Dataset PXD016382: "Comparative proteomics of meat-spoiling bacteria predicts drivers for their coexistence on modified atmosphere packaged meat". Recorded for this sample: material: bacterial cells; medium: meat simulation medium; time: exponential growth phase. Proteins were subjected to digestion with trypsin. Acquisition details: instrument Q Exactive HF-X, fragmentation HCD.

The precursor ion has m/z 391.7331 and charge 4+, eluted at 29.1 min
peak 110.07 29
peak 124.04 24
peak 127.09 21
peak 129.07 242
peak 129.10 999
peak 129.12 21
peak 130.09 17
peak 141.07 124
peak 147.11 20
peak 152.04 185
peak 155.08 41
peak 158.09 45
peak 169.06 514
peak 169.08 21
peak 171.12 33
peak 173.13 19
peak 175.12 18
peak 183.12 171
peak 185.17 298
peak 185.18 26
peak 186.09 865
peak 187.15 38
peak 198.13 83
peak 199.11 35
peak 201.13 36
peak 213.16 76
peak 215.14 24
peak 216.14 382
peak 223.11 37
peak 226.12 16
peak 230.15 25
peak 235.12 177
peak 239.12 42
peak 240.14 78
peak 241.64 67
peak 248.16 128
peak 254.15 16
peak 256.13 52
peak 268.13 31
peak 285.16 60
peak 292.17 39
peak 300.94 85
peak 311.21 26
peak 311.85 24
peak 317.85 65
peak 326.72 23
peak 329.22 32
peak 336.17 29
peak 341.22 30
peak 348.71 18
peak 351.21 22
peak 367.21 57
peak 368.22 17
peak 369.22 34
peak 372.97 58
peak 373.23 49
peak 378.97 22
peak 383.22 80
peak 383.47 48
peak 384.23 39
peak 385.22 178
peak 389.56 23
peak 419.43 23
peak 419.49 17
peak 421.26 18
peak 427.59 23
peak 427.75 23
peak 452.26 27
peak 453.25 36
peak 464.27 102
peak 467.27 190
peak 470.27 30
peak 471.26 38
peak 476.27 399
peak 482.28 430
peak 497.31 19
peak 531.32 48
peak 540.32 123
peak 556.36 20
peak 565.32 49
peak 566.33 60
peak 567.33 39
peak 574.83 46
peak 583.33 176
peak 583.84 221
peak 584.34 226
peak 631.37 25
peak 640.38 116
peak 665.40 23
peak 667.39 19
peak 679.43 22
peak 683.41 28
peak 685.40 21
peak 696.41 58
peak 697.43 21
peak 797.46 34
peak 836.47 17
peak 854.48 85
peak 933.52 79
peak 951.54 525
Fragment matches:
- 147.11: y1
- 248.16: y2
- 385.22: y3
- 482.28: y4
- 241.64: y4(2+)
- 583.33: y5
- 292.17: y5(2+)
- 696.41: y6
- 348.71: y6(2+)
- 797.46: y7
- 854.48: y8
- 951.54: y9
- 476.27: y9(2+)
- 317.85: y9(3+)
- 540.32: y10(2+)
- 583.84: y11(2+)
- 389.56: y11(3+)
- 640.38: y12(2+)
- 186.09: b2
- 285.16: b3
- 384.23: b8(2+)
- 129.10: y1-H2O
- 130.09: y1-NH3
- 230.15: y2-H2O
- 367.21: y3-H2O
- 464.27: y4-H2O
- 565.32: y5-H2O
- 836.47: y8-H2O
- 933.52: y9-H2O
- 531.32: y10-H2O(2+)
- 574.83: y11-H2O(2+)
- 631.37: y12-H2O(2+)
- 169.06: b2-NH3
- 268.13: b3-NH3
- 467.27: b5-H2O
- 158.09: a2
- 127.09: PG-CO internal
- 155.08: PG internal
- 171.12: TP-CO internal
- 173.13: LS-CO internal
- 183.12: LS-H2O internal
- 185.17: VL-CO internal
- 187.15: TI-CO internal
- 198.13: SK-H2O internal
- 199.11: TP internal
- 201.13: LS internal
- 213.16: VL internal
- 215.14: TI internal
- 216.14: SK internal
- 235.12: PH internal
- 239.12: HT internal
- 256.13: PGT internal
- 311.21: LSK-H2O internal
- 329.22: LSK internal
- 336.17: TPH internal
- 341.22: QVL internal
- 369.22: PGTI internal
- 470.27: PGTIT internal
- 567.33: PGTITP internal
- 110.07: H immonium
- 584.34: y11(2+)+i
Suggested sequence: GQVLSKPGTITPHTK 0.99
Elemental formula: C69H118N20O21
Precursor error: +16.1 ppm
Explained intensity: 83%
Cleavages seen: 13 of 14
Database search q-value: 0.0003
Source protein: Elongation factor Tu (tuf, A0A2R7ZTT3)
Observed mass: 1562.903 Da